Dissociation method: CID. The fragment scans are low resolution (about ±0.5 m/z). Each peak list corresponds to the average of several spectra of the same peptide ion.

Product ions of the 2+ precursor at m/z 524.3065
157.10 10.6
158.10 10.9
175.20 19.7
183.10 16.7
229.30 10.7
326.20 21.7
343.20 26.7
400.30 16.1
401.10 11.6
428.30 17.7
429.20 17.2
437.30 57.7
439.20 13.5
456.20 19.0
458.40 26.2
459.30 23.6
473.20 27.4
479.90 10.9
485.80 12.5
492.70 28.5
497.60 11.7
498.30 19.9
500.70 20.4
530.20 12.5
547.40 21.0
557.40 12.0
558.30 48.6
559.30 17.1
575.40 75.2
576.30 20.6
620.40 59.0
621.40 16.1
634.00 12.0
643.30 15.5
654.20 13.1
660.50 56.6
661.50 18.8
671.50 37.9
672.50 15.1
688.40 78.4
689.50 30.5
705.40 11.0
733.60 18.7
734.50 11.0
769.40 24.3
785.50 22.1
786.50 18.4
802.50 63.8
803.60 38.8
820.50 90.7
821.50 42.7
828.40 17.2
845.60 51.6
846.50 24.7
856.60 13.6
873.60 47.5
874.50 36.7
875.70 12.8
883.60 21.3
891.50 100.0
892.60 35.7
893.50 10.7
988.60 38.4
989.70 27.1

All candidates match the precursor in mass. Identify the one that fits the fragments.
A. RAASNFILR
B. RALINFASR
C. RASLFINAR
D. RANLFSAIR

Choose C, RASLFINAR.

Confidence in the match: 0.99
Assignments: {"891.50": "y8", "820.50": "y7", "688.40": "b6", "575.40": "b5", "802.50": "b7", "620.40": "y5", "437.30": "b8²⁺ or y8-H2O²⁺", "558.30": "b5-NH3", "873.60": "b8", "821.50": "y7 iso1", "803.60": "b7 iso1", "892.60": "y8 iso1", "689.50": "b6 iso1", "473.20": "y4", "343.20": "y3-NH3", "785.50": "b7-NH3", "547.40": "a5", "576.30": "b5 iso1", "175.20": "y1", "733.60": "y6", "428.30": "b4", "559.30": "b5-NH3 iso1", "621.40": "y5 iso1", "400.30": "a4", "856.60": "b8-NH3", "557.40": "b5-H2O", "734.50": "y6 iso1", "158.10": "y1-NH3", "157.10": "y1-H2O"}